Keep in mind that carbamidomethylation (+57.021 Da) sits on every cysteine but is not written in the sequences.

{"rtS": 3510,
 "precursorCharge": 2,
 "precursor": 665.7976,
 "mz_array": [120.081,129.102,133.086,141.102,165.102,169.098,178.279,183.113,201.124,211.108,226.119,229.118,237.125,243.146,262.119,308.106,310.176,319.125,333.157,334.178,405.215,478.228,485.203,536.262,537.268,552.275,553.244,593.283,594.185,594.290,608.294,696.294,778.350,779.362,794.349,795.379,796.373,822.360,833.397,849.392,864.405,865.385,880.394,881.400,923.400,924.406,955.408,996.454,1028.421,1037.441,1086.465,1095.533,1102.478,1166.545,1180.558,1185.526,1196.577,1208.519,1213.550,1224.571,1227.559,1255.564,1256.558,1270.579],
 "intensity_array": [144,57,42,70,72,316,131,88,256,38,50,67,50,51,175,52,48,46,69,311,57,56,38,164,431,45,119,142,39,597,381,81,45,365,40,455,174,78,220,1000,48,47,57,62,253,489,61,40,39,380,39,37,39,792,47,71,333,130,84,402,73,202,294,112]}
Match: EVFCWGQNKY, firm
Modified residues: only the fixed ones
Elemental formula: C61H83N15O17S
Theoretical neutral mass: 1329.5812 Da
Precursor mass error: -0.4 ppm
Matched intensity: 47%
Bond coverage: 9 of 9
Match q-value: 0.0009
Order taken from the database: none
Peak identities:
| m/z | ion |
|---|---|
| 120.081 | immonium F |
| 201.124 | a2 |
| 211.108 | b2-18 |
| 229.118 | b2 |
| 310.176 | y2 |
| 536.262 | z4 |
| 537.268 | z4+1 |
| 552.275 | y4 |
| 553.244 | c4 |
| 593.283 | z5 |
| 594.290 | z5+1 |
| 778.350 | y6-17 |
| 779.362 | z6 |
| 795.379 | y6 |
| 923.400 | c7-1 |
| 924.406 | c7 |
| 955.408 | y7 |
| 1037.441 | c8-1 |
| 1086.465 | z8 |
| 1102.478 | y8 |
| 1166.545 | c9 |
| 1185.526 | z9 |

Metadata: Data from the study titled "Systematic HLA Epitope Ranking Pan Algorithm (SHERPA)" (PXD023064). Sample: Homo sapiens. Undigested sample; no protease applied. These are EThcD spectra acquired on Orbitrap Fusion Lumos.